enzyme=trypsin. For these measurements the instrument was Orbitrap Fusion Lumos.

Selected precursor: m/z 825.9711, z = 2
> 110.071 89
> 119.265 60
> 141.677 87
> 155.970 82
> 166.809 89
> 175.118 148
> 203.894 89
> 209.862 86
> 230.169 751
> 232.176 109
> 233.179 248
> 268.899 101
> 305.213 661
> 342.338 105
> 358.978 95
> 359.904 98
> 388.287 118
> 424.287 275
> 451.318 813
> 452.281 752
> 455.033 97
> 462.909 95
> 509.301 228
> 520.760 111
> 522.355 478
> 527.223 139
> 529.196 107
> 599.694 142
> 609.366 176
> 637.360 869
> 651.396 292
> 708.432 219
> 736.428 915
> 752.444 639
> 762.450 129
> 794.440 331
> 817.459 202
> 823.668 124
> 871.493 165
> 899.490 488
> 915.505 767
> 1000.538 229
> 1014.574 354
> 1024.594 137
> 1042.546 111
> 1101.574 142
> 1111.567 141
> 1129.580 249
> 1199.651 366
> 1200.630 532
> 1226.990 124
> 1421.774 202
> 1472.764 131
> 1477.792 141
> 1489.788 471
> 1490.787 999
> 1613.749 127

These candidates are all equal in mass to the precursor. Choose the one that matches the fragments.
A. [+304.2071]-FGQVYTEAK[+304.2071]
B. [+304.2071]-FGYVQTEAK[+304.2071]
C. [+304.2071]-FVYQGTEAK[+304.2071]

[+304.2071]-FGQVYTEAK[+304.2071], candidate A.

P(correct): 99%
Annotation: 451.318 y1; 522.355 y2; 651.396 y3; 752.444 y4; 915.505 y5; 1014.574 y6; 1199.651 y8; 452.281 b1; 509.301 b2; 637.360 b3; 736.428 b4; 899.490 b5; 1000.538 b6; 1129.580 b7; 1111.567 b7-H2O; 424.287 a1; 609.366 a3; 708.432 a4; 871.493 a5; 817.459 parent-NH3++; 305.213 tag ion